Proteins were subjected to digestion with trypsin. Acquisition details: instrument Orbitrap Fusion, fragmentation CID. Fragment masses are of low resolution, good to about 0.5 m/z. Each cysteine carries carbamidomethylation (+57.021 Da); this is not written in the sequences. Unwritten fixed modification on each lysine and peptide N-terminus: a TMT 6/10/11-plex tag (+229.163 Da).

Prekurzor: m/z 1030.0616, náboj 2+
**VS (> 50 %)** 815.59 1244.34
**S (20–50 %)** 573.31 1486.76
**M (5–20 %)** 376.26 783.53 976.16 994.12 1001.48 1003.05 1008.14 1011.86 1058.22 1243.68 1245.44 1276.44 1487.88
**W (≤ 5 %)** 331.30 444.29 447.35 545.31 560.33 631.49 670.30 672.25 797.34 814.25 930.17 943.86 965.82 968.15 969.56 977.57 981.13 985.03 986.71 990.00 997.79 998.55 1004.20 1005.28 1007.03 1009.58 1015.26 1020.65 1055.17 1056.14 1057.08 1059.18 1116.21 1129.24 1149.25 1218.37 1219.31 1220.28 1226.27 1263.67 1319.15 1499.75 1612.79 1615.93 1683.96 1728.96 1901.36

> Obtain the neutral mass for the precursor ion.
It comes to 2058.109 Da, via (m/z − 1.00728) × 2.

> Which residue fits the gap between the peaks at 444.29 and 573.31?
The two peaks differ by 129.02; this matches glutamate (E), residue mass 129.04.

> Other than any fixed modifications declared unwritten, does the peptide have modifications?
No, there is none to report.

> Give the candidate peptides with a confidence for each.
TLEPICDADPSALAK 0.99

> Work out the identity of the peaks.
331.30: b1; 376.26: y1; 444.29: b2; 447.35: y2; 545.31: a3; 560.33: y3; 573.31: b3; 631.49: y4; 670.30: b4; 783.53: b5; 815.59: y6; 1001.48: y8; 1058.22: b7; 1059.18: b7+i; 1244.34: b9; 1245.44: b9+i; 1486.76: y12; 1487.88: y12+i; 1499.75: b12; 1612.79: b13; 1615.93: y13; 1683.96: b14; 1728.96: y14

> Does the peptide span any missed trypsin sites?
It has none.